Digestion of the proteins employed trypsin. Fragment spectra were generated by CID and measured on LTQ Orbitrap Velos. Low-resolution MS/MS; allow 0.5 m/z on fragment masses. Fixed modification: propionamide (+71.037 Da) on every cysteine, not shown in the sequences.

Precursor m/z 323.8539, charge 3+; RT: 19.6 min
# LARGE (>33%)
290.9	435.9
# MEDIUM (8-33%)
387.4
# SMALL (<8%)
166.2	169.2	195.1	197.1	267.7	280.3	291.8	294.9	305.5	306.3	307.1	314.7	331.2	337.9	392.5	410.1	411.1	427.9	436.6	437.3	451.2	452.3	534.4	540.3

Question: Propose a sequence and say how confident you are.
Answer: VPVDIDRR
Reliability: 99%
Alternative assignments: none

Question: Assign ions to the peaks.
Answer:
435.9 y7++
290.9 y7+++
387.4 y6++
280.3 y4++
166.2 y2++
331.2 y2
411.1 b4